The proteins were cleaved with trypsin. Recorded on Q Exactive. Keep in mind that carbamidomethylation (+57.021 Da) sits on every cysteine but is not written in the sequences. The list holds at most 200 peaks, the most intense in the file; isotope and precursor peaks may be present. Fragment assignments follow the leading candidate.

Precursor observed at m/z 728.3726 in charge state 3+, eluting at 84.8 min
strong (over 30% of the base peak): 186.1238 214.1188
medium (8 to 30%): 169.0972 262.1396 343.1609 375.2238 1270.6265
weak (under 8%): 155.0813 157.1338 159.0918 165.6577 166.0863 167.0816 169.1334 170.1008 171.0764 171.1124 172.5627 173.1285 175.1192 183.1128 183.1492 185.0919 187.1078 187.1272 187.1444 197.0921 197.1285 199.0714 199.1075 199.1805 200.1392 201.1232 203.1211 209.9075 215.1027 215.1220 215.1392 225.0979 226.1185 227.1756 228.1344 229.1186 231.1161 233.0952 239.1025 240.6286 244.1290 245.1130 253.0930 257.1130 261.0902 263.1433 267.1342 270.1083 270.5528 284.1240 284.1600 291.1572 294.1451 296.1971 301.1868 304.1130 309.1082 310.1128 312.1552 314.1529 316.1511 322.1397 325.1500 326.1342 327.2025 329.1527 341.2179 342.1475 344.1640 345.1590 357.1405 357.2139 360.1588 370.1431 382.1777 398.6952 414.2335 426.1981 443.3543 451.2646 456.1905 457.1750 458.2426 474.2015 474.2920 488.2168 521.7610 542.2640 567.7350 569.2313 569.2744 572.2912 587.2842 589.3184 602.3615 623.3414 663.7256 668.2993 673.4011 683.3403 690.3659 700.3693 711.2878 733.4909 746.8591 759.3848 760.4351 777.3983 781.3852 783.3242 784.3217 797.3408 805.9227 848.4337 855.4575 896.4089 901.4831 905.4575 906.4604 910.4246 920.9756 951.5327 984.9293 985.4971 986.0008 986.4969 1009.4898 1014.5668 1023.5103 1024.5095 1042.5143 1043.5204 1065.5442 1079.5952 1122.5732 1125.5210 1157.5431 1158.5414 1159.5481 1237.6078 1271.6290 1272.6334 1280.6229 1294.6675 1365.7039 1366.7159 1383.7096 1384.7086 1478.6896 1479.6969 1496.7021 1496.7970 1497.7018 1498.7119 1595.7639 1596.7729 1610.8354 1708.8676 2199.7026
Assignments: 262.1396 y2 +DK; 375.2238 y3 +I; 474.2920 y4 +V; 589.3184 y5 +D; 690.3659 y6 +T; 777.3983 y7 +S; 848.4337 y8 +A; 905.4575 y9 +G; 1042.5143 y10 +H; 521.7610 y10 2+; 1157.5431 y11 +D; 1270.6265 y12 +L; 1383.7096 y13 +L; 1496.7970 y14 +L; 1610.8354 y15 +N; 805.9227 y15 2+; 855.4575 y16 2+ +V; 920.9756 y17 2+ +M; 985.4971 y18 2+ +E; 214.1188 b2 +NV; 343.1609 b3 +E; 474.2015 b4 +M; 244.1290 y2-H2O; 245.1130 y2-NH3; 357.2139 y3-H2O; 572.2912 y5-NH3; 759.3848 y7-H2O; 1024.5095 y10-H2O; 1365.7039 y13-H2O; 197.0921 b2-NH3; 325.1500 b3-H2O; 326.1342 b3-NH3; 456.1905 b4-H2O; 457.1750 b4-NH3; 186.1238 a2; 187.1078 internal DV-CO; 199.1805 internal LL-CO; 200.1392 internal NL-CO; 201.1232 internal VE-CO; 203.1211 internal MV-CO; 215.1027 internal DV; 225.0979 internal DH-CO; 227.1756 internal LL; 228.1344 internal NL; 229.1186 internal VE; 231.1161 internal MV; 233.0952 internal EM-CO; 253.0930 internal DH; 261.0902 internal EM; 304.1130 internal STD; 310.1128 internal DHG; 316.1511 internal TDV; 327.2025 internal VNL; 341.2179 internal NLL; 342.1475 internal VEM-H2O; 345.1590 internal MVN; 360.1588 internal VEM; 458.2426 internal MVNL; 187.1272 a2 M+1; 215.1220 b2 M+1; 263.1433 y2 M+1; 344.1640 b3 M+1; 906.4604 y9 M+1; 986.0008 y18 2+ M+1; 986.4969 y18 2+ M+2; 1043.5204 y10 M+1; 1158.5414 y11 M+1; 1159.5481 y11 M+2; 1271.6290 y12 M+1; 1272.6334 y12 M+2; 1366.7159 y13-H2O M+1; 1384.7086 y13 M+1
Leading candidate: NVEMVNLLLDHGASTDVIDK
Probability: 99%
Elemental formula: C93H155N25O33S
Calculated mass: 2182.0940 Da
Error: +0.9 ppm
Explained intensity: 74%
Bonds covered: 17 of 19